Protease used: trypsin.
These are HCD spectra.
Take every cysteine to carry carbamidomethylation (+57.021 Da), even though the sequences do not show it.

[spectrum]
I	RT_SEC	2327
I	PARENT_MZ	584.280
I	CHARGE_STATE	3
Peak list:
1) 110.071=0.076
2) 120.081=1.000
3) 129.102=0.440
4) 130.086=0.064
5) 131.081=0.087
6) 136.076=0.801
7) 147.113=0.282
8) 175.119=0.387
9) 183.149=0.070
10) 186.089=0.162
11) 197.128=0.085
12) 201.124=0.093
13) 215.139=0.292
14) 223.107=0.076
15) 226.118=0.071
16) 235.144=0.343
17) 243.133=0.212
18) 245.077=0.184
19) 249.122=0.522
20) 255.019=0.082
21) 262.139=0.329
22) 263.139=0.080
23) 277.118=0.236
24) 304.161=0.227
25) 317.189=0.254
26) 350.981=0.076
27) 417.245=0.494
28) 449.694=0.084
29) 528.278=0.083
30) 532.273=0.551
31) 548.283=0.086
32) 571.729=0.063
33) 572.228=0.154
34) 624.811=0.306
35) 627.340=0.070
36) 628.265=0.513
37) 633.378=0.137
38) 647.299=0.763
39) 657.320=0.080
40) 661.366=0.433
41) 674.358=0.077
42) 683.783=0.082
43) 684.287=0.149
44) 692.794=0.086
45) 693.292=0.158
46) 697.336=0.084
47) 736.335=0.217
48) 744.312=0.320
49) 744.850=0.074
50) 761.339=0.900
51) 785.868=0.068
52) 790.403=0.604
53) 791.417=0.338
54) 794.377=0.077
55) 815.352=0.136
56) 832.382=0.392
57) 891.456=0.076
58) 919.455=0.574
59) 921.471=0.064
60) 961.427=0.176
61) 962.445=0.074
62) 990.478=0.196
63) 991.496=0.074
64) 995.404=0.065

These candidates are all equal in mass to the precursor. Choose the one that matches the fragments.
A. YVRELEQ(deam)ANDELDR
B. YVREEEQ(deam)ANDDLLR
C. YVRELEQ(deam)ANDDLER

Candidate C. Count of matched b and y ions: 14 for A, 5 for B and 16 for C.

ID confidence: firm
Assigned peaks: [(136.076, "immonium Y"), (175.119, "y1"), (215.139, "int(EL-CO)"), (235.144, "a2"), (243.133, "int(EL)"), (263.139, "b2"), (304.161, "y2"), (417.245, "y3"), (528.278, "int(RELE)"), (532.273, "y4"), (548.283, "b4"), (647.299, "y5"), (661.366, "b5"), (736.335, "y12-NH3^2"), (744.312, "y6-NH3"), (744.850, "y12^2"), (761.339, "y6"), (785.868, "y13-NH3^2"), (790.403, "b6"), (794.377, "y13^2"), (815.352, "y7-NH3"), (832.382, "y7"), (891.456, "a7"), (919.455, "b7"), (961.427, "y8"), (990.478, "b8")]